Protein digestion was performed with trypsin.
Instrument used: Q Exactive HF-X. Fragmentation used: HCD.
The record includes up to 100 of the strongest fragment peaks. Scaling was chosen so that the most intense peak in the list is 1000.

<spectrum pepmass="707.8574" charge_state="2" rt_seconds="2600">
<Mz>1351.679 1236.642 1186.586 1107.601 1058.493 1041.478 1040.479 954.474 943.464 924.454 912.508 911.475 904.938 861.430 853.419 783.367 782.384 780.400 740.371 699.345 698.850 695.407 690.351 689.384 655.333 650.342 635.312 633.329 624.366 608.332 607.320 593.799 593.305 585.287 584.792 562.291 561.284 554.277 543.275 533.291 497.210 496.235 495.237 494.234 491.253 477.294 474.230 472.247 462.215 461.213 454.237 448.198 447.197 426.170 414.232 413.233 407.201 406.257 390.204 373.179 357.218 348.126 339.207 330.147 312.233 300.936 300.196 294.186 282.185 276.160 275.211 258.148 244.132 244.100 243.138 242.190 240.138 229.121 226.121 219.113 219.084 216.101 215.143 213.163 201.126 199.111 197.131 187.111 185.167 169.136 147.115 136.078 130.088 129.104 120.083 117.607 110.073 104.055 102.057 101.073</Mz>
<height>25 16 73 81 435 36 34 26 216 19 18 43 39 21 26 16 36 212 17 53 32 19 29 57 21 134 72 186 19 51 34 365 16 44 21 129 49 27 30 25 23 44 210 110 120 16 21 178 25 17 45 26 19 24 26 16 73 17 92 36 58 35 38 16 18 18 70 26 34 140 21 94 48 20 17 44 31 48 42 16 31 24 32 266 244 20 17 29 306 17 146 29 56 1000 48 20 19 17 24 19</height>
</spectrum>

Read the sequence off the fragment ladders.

The precursor's neutral mass is 1413.700 Da, given m/z 707.8574 and charge 2+.

y ions in order from the C-terminus, measured from water plus a proton (19.018):
y1 147.115: +128.097 = K
y2 276.160: +129.045 = E
y3 390.204: +114.044 = N
y4 491.253: +101.049 = T
y5 562.291: +71.038 = A
y6 633.329: +71.038 = A
y7 780.400: +147.071 = F
y8 943.464: +163.064 = Y
y9 1058.493: +115.029 = D
y10 1186.586: +128.093 = K
Beyond the last y ion, up to the whole peptide (MH+): 228.12 = a gap that fits D + L/I, or E + V (order open)

The b ions, taken from the N-terminus, build up from a proton (1.007):
b2 229.121: +228.114 = a gap that fits D + L/I, or E + V (order open)
b3 357.218: +128.097 = K
b4 472.247: +115.029 = D
b5 635.312: +163.065 = Y
b6 782.384: +147.072 = F
b7 853.419: +71.035 = A
b8 924.454: +71.035 = A

Putting the steps together: [228.114 Da]KDYFAATNEK. This is not a full sequence.

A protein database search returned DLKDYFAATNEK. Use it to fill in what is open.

228.114 = DL (calculated 228.111)
Peptide mass: 1413.678 Da (calculated).

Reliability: 99%
Assignments:
* 147.115 = y(1)
* 276.160 = y(2)
* 390.204 = y(3)
* 491.253 = y(4)
* 562.291 = y(5)
* 633.329 = y(6)
* 780.400 = y(7)
* 943.464 = y(8)
* 1058.493 = y(9)
* 1186.586 = y(10)
* 593.799 = y(10) 2+
* 650.342 = y(11) 2+
* 229.121 = b(2)
* 357.218 = b(3)
* 472.247 = b(4)
* 635.312 = b(5)
* 782.384 = b(6)
* 853.419 = b(7)
* 924.454 = b(8)
* 129.104 = y(1)-H2O
* 130.088 = y(1)-NH3
* 258.148 = y(2)-H2O
* 373.179 = y(3)-NH3
* 474.230 = y(4)-NH3
* 1040.479 = y(9)-H2O
* 584.792 = y(10)-H2O 2+
* 585.287 = y(10)-NH3 2+
* 339.207 = b(3)-H2O
* 454.237 = b(4)-H2O
* 201.126 = a(2)
* 607.320 = a(5)
* 698.850 = precursor-H2O 2+
* 699.345 = precursor-NH3 2+
* 216.101 = internal TN
* 242.190 = internal LK
* 244.132 = internal KD
* 407.201 = internal KDY
* 426.170 = internal DYF
* 497.210 = internal DYFA
* 102.057 = imm. E
* 120.083 = imm. F
* 136.078 = imm. Y
* 1041.478 = y(9)-H2O M+1